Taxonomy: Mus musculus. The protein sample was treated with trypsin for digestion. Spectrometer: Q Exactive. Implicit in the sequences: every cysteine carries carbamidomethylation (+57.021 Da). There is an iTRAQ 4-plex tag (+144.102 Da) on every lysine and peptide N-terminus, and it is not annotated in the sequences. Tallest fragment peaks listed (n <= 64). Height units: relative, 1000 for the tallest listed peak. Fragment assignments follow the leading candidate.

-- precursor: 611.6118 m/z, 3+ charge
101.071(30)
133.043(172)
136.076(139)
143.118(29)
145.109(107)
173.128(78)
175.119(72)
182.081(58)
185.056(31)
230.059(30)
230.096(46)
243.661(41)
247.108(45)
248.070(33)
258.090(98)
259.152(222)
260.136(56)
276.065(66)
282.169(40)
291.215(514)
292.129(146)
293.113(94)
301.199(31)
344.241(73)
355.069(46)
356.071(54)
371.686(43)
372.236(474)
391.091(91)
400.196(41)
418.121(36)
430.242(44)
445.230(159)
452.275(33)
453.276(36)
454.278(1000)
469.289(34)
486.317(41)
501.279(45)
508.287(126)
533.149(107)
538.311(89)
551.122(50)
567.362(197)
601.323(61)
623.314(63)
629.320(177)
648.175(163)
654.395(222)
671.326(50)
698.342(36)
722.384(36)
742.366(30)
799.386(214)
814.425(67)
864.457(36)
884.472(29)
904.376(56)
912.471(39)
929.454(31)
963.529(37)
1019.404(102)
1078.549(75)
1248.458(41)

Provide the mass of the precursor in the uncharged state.
Result 1831.814 Da; calc: (m/z − 1.00728) × 3.

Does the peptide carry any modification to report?
The answer is no.

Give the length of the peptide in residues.
Residue count: 12.

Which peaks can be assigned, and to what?
291.215 y1 +K
454.278 y2 +Y
567.362 y3 +I
654.395 y4 +S
814.425 y5 +C
929.454 y6 +D
259.152 b1 +N
372.236 b2 +L
469.289 b3 +P
629.320 b4 +C
904.376 b6 +CD
1019.404 b7 +D
1248.458 b9-18
344.241 a2
601.323 a4
230.059 internal CS-18
230.096 internal PC-28
248.070 internal CS
258.090 internal PC
276.065 internal CD
391.091 internal CDD
418.121 internal PCC
533.149 internal PCCD
551.122 internal CCDD
648.175 internal PCCDD
133.043 imm. C(cam)
136.076 imm. Y
145.109 cleaved tag

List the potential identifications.
NLPCCDDCSIYK - very strong, 99%